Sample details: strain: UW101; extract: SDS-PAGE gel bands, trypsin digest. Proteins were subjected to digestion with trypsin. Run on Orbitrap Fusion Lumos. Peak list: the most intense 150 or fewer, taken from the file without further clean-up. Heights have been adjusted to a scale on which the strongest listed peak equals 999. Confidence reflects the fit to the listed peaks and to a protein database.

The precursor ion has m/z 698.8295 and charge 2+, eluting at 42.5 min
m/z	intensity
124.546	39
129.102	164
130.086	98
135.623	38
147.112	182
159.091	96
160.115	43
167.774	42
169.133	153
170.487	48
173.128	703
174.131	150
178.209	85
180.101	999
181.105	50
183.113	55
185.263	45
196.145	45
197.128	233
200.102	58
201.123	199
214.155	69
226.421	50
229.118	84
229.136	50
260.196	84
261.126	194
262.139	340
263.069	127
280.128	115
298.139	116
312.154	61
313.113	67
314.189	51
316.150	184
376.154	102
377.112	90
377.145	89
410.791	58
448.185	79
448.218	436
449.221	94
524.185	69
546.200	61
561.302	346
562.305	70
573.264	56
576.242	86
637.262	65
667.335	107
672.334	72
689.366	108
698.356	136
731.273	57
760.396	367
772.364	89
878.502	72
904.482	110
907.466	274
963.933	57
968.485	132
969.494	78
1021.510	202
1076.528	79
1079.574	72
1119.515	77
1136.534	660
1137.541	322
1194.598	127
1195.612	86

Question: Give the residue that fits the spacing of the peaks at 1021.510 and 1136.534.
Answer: Observed difference: 115.024. Matching residue: aspartate (D). Residue mass: 115.027.

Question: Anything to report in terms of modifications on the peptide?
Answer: Yes. Present: oxidation on M2.

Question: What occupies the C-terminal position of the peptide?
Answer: K, that is, lysine.

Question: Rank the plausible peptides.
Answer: LM(+15.99)DNFAQLWDK, secure

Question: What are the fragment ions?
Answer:
y1-H2O 129.102
y1-NH3 130.086
y1 147.112
immonium W 159.091
b2-CH4SO 197.128
b2 261.126
y2 262.139
b3-CH4SO 312.154
b3 376.154
M(+15.99)DN internal 377.112
DNF internal 377.145
y3 448.218
y3 13C 449.221
y4 561.302
y4 13C 562.305
b5-CH4SO 573.264
b5 637.262
y5-NH3 672.334
y5 689.366
y6 760.396
y7 907.466
y8 1021.510
y9-NH3 1119.515
y9 1136.534
y9 13C 1137.541
Likely also present: EVSIPVLIM(+15.99)HEN, 2+, precursor 698.86. Ions: b2 229.118, b3 316.150, y4 546.200, y6 772.364, y8 968.485